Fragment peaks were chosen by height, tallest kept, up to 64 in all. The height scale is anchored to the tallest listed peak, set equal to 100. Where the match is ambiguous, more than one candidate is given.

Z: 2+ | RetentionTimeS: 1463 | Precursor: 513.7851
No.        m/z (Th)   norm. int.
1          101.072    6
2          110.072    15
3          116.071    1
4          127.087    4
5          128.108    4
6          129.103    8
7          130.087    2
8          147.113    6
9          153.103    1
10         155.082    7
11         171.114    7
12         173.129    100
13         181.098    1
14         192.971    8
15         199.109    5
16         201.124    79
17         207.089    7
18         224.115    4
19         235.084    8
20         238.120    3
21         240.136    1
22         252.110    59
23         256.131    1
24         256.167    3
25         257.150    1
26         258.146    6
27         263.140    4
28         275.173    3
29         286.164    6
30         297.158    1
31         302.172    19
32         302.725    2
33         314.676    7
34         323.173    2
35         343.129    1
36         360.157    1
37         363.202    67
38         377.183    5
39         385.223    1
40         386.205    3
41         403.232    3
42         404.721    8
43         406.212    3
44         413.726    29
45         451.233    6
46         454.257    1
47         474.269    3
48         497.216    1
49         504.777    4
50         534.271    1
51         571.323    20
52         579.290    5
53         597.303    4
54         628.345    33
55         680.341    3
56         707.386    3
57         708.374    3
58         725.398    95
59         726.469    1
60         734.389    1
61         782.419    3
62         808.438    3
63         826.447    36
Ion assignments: 147.11 y1; 275.17 y2; 403.23 y3; 474.27 y4; 571.32 y5; 286.16 y5++; 628.35 y6; 314.68 y6++; 725.40 y7; 363.20 y7++; 826.45 y8; 413.73 y8++; 201.12 b2; 302.17 b3; 129.10 y1-H2O; 130.09 y1-NH3; 258.15 y2-NH3; 385.22 y3-H2O; 386.21 y3-NH3; 708.37 y7-NH3; 808.44 y8-H2O; 404.72 y8-H2O++; 454.26 y9-H2O++; 734.39 b8-H2O; 173.13 a2; 504.78 precursor-H2O++; 127.09 internal PG-CO; 155.08 internal PG; 171.11 internal TP-CO; 181.10 internal TP-H2O; 199.11 internal TP; 238.12 internal TPG-H2O; 256.13 internal TPG; 297.16 internal PAQ; 323.17 internal PGPA; 451.23 internal PGPAQ; 579.29 internal PGPAQQ; 101.07 imm. Q
What it could be:
* TVTPGPAQQK: 99%
Mods: none; Formula: C44H75N13O15; Calculated monoisotopic mass: 1025.5506 Da; Backbone bonds with an ion: 8 of 9; Protein: Small proline-rich protein 3 (SPRR3, Q9UBC9); Residues: 156-165

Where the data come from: Sample source (organism): Homo sapiens. The experiment used HCD for fragmentation.